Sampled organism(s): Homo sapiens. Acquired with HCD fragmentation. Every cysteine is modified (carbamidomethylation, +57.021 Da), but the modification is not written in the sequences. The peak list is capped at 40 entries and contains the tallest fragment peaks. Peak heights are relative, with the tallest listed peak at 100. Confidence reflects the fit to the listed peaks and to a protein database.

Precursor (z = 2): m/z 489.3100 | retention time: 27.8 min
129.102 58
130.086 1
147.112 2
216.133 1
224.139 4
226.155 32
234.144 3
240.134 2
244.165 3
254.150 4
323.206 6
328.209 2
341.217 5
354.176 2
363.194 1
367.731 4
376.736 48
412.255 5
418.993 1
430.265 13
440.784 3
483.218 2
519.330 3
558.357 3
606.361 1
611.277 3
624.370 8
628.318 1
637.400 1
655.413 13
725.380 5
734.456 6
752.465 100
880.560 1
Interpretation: PKPPKPVSK (99%)
Modifications: none | Formula: C46H80N12O11 | Monoisotopic mass: 976.6070 Da
Fragment annotation:
147.112  y1
234.144  y2
430.265  y4
558.357  y5
655.413  y6
328.209  y6++
752.465  y7
376.736  y7++
880.560  y8
440.784  y8++
226.155  b2
323.206  b3
129.102  y1-H2O
130.086  y1-NH3
216.133  y2-H2O
412.255  y4-H2O
637.400  y6-H2O
734.456  y7-H2O
367.731  y7-H2O++
519.330  int(PPKPV)
606.361  int(PPKPVS)